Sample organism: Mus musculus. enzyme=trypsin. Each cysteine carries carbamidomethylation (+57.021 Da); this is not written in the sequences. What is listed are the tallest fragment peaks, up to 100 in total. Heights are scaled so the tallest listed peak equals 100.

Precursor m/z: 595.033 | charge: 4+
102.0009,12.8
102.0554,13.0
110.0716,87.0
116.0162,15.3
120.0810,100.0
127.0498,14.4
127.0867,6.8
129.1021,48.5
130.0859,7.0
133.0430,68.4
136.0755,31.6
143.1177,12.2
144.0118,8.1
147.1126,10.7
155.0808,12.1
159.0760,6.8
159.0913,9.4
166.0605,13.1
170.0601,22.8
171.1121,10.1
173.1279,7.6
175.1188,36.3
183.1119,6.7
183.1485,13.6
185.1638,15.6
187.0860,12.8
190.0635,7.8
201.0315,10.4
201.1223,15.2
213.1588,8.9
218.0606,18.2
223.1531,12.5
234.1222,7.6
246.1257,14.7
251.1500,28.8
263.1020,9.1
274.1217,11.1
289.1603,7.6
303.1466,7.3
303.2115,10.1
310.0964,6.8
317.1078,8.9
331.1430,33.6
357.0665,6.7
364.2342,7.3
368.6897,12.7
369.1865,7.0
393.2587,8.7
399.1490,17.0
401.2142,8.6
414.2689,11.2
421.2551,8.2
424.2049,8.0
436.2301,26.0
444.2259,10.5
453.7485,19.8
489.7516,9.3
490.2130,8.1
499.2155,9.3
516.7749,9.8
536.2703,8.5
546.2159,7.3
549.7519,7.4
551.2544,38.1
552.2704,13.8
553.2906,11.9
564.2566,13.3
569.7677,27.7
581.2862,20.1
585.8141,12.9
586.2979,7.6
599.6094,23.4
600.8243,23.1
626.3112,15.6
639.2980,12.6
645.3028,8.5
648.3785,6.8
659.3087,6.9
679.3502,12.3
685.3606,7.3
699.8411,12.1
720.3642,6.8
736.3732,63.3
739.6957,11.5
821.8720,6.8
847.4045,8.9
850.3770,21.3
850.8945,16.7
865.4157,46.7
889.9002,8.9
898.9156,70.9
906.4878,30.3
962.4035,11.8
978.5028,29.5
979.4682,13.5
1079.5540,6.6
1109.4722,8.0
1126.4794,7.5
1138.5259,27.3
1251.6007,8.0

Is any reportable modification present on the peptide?
No reportable modification.

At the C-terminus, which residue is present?
Arginine, written R.

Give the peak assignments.
  175.1188 y1
  289.1603 y2
  436.2301 y3
  551.2544 y4
  679.3502 y5
  736.3732 y6
  368.6897 y6++
  246.1257 y6+++
  865.4157 y7
  978.5028 y8
  489.7516 y8++
  1138.5259 y9
  569.7677 y9++
  1251.6007 y10
  626.3112 y10++
  699.8411 y11++
  821.8720 y13++
  850.3770 y14++
  898.9156 y15++
  599.6094 y15+++
  645.3028 y16+++
  739.6957 y19+++
  218.0606 b2
  331.1430 b3
  444.2259 b4
  581.2862 b5
  490.2130 b9++
  1126.4794 b10
  847.4045 y7-H2O
  424.2049 y7-H2O++
  889.9002 y15-H2O++
  133.0430 a1
  190.0635 a2
  303.1466 a3
  553.2906 a5
  127.0867 internal-PG-CO
  143.1177 internal-GI-CO
  155.0808 internal-PG
  171.1121 internal-GI
  223.1531 internal-LH-CO
  251.1500 internal-LH
  263.1020 internal-DF
  274.1217 internal-LC
  364.2342 internal-ILH
  399.1490 internal-PGED
  421.2551 internal-GILH
  546.2159 internal-PGEDF
  102.0554 imm. E
  110.0716 imm. H
  120.0810 imm. F

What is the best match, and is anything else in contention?
CGILHPGEDFLCLEGKDFNR, 0.99

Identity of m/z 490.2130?
The peak at m/z 490.2130 belongs to b9++, i.e. the first 9 residues (CGILHPGED), charge 2+.

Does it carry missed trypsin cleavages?
1; cleavage was missed after K16.

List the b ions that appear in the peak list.
b2, b3, b4, b5, b9 and b10.

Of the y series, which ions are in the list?
y1, y2, y3, y4, y5, y6, y7, y8, y9, y10, y11, y13, y14, y15, y16 and y19.